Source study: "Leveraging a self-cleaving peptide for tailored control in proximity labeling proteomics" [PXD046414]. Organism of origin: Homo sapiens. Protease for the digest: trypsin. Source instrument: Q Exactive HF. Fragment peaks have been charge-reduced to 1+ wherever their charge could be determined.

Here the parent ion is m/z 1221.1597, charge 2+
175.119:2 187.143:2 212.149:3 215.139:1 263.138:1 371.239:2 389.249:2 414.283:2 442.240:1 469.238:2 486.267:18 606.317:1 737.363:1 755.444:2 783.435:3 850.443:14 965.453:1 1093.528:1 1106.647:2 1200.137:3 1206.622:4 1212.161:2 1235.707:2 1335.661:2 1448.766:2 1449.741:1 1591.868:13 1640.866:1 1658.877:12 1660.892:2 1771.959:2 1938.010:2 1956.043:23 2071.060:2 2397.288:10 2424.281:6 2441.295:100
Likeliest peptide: TLRDPSLPLLELQDIMTSVSGR (99%)
Mods: none; Chemical formula: C105H181N29O35S; Calculated monoisotopic mass: 2440.2996 Da; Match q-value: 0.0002; Taxon: Homo sapiens; Stretches of unproven order: T1-L2, P5-S6, P8-L10, Q13-D14, T17-G21
Marked peaks: 2441.295 p, 1956.043 y18, 486.267 b4, 850.443 y8, 1591.868 b14, 1658.877 y15, 1206.622 y11, 783.435 b7, 1212.161 p-H2O++, 1335.661 y12, 175.119 y1, 1235.707 b11, 371.239 b3, 1938.010 y18-H2O, 755.444 a7, 187.143 a2, 2071.060 y19, 469.238 b4-NH3, 1106.647 b10, 1771.959 y16, 606.317 y6, 737.363 y7, 215.139 b2, 1093.528 y10, 1640.866 y15-H2O